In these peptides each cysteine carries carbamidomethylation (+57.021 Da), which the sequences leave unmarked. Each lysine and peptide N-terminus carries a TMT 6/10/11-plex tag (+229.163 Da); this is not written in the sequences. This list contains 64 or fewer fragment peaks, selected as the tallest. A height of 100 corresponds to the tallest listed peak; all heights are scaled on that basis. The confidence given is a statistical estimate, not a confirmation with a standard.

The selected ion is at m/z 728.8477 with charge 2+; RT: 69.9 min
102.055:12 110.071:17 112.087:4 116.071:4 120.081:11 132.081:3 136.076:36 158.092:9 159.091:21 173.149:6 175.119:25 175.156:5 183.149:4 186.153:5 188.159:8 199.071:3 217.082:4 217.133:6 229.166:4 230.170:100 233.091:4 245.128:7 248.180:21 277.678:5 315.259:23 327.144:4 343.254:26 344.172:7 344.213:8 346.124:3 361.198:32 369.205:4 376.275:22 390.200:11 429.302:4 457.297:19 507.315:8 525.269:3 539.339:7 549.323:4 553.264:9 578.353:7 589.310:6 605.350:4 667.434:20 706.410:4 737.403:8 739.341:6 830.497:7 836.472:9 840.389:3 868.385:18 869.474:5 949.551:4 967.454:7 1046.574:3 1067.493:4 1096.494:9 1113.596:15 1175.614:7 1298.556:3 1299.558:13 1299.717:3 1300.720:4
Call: CYWEVEWR (almost certain, 99%)
Formula: C65[13C]4H94N15[15N]O17S | Explained intensity: 47% | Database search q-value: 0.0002 | Precursor neutral mass: 1455.681 Da | Stretches of unproven order: none
Ions assigned: y1 +R at 175.12; y2 +W at 361.20; y4 +VE at 589.31; y7 +YWE at 1067.49; b1 +C at 390.20; b2 +Y at 553.26; b3 +W at 739.34; b4 +E at 868.39; b5 +V at 967.45; b6 +E at 1096.49; y1-NH3 at 158.09; y2-NH3 at 344.17; a2 at 525.27; a4 at 840.39; imm. E at 102.06; imm. R-NH3 at 112.09; imm. Y at 136.08; imm. W at 159.09; whole tag at 230.17

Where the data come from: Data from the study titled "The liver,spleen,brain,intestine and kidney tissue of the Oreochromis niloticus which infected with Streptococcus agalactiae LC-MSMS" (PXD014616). Organism of origin: Oreochromis niloticus niloticus. Nile tilapia were infected with a virulent Streptococcus agalactiae strain (HN016) or its attenuated passage-derived strain (YM001), alongside uninfected controls, to study how the pathogen causes acute meningitis. Host tissues were analysed by TMT-labelled quantitative proteomics with high-pH peptide fractionation. Sample details: fraction: 10. Digestion was done with trypsin. Instrument: Q Exactive, HCD.